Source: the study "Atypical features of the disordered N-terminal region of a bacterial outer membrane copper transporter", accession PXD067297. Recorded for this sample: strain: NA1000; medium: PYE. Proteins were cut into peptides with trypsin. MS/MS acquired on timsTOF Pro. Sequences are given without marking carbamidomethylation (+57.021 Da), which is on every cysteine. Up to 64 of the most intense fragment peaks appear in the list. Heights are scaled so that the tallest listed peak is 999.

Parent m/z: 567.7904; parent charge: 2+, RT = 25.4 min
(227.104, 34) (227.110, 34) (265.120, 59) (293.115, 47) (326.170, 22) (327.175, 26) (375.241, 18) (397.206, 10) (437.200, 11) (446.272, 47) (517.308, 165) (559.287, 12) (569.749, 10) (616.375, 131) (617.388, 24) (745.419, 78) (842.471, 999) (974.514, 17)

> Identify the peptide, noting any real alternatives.
#1 YEPQ(deam)VAALSR [99%]

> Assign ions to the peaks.
227.104 is int(EP), 265.120 is a2, 293.115 is b2, 326.170 is int(PQ(deam)V), 375.241 is y3, 397.206 is int(PQ(deam)VA), 446.272 is y4, 517.308 is y5, 559.287 is precursor-NH3^2, 616.375 is y6, 745.419 is y7, 842.471 is y8

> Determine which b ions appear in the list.
b2.